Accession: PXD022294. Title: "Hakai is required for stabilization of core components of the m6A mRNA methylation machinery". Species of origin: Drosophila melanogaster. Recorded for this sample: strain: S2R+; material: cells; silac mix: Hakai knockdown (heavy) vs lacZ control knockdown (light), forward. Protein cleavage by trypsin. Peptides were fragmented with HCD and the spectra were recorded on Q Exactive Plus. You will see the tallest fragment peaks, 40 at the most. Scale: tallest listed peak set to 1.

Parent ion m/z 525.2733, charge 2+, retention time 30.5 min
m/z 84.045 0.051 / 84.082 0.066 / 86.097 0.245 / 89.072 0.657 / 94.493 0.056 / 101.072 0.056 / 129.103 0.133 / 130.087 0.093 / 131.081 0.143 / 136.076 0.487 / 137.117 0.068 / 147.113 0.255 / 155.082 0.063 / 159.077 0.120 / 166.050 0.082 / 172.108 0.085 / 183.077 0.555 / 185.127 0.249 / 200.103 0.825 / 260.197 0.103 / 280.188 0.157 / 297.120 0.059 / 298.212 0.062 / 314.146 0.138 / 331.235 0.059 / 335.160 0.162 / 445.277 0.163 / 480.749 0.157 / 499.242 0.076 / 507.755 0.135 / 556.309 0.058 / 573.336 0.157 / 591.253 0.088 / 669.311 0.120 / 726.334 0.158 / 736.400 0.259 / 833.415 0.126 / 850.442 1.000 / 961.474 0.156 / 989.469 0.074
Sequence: AQNYQNALK (confident)
Molecular formula: C45H72N14O15 | Calculated mass: 1048.5302 Da | Matched intensity: 69% | Backbone bonds with an ion: 7 of 8 | Protein: RE69804p (Tpr2, Q8IGL2) | Protein's organism: Drosophila melanogaster | Observed mass: 1048.532 Da | Order not fixed by the main ion series: A1-Q2
Ions assigned: 84.045 (imm. Q-NH3), 84.082 (imm. K-NH3), 86.097 (imm. L/I), 101.072 (imm. Q), 129.103 (y1-H2O), 130.087 (y1-NH3), 136.076 (imm. Y), 147.113 (y1), 172.108 (a2), 183.077 (b2-NH3), 185.127 (internal AL), 200.103 (b2), 260.197 (y2), 297.120 (b3-NH3), 314.146 (b3), 331.235 (y3), 445.277 (y4), 556.309 (y5-NH3), 573.336 (y5), 736.400 (y6), 833.415 (y7-NH3), 850.442 (y7), 961.474 (y8-NH3)